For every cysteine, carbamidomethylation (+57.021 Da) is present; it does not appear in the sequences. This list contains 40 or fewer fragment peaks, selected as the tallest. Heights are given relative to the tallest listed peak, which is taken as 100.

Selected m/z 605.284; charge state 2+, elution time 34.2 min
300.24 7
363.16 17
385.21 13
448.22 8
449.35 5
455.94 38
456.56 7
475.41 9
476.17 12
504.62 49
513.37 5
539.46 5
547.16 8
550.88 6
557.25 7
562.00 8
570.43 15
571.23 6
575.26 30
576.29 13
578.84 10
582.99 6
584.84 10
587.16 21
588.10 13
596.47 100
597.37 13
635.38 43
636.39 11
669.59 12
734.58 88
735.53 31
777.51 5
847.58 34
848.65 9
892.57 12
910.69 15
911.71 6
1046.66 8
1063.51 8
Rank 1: SDCIVCNTLK
Est. probability: 0.99
Formula: C48H84N14O18S2
Matched intensity: 67%
Backbone bonds with an ion: 7 of 9
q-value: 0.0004
Neutral mass: 1208.553 Da
Order taken from the database: N7-L9
Interpreted peaks:
596.47  p-H2O++
734.58  y6+
504.62  y8++
635.38  y5+
847.58  y7+
735.53  y6+ iso1
575.26  b5+
363.16  b3+
576.29  b5+ iso1
476.17  b4+
636.39  y5+ iso1
475.41  y4+
848.65  y7+ iso1
562.00  y9++
1046.66  b9-NH3+
448.22  a4+
1063.51  b9+
557.25  b5-H2O+

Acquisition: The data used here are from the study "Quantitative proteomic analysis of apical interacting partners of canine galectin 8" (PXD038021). Source organism: Canis lupus familiaris. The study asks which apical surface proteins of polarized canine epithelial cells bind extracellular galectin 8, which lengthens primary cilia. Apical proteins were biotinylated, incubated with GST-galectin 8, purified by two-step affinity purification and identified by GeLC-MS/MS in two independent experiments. Recorded for this sample: treatment: GST-galectin 8 pull-down; extract: apical biotinylation and two-step affinity purification. The peptides result from digestion with trypsin. Instrument = LTQ Orbitrap Elite; fragmentation = CID. Fragment masses are of low resolution, good to about 0.5 m/z.